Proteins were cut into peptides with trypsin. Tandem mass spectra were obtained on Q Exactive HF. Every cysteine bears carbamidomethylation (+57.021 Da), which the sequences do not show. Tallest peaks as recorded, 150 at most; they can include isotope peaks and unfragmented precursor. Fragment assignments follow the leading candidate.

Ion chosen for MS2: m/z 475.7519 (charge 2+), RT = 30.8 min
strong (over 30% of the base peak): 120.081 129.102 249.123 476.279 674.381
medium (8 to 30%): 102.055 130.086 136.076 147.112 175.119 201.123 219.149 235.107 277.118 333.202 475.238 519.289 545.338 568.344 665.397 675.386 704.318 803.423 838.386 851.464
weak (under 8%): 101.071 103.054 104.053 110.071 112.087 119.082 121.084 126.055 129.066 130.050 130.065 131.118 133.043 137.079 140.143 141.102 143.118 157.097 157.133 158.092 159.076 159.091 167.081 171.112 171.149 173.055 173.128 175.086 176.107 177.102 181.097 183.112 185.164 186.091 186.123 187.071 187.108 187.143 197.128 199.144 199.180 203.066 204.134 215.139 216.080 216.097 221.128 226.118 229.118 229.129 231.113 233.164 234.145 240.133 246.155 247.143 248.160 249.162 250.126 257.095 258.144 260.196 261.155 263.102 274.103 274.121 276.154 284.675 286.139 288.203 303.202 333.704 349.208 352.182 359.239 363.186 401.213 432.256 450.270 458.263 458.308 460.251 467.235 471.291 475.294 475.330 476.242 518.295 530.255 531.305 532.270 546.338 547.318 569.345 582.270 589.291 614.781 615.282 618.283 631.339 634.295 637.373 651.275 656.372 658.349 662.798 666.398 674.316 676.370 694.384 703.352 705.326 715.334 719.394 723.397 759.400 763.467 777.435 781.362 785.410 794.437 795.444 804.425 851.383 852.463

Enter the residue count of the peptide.
The peptide has 8 residues.

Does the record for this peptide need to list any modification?
No, none to report.

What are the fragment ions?
175.119 [y1 +R], 246.155 [y2 +A], 359.239 [y3 +I], 458.308 [y4 +V], 545.338 [y5 +S], 674.381 [y6 +E], 803.423 [y7 +E], 277.118 [b2 +FE], 158.092 [y1-NH3], 229.129 [y2-NH3], 656.372 [y6-H2O], 785.410 [y7-H2O], 249.123 [a2], 467.235 [p-NH3^2+], 102.055 [Imm-E], 112.087 [Imm-R-NH3], 120.081 [Imm-F], 121.084 [Imm-F isotope], 250.126 [a2 isotope], 546.338 [y5 isotope], 675.386 [y6 isotope]

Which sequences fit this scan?
FEESVIAR, 99%
Probable second peptide in the scan: VGASSVFVGK, 2+, precursor 475.77. Ions: 147.112 [y1], 157.097 [b2], 204.134 [y2], 303.202 [y3], 450.270 [y4], 723.397 [y7], 794.437 [y8], 804.425 [b9], 851.464 [y9]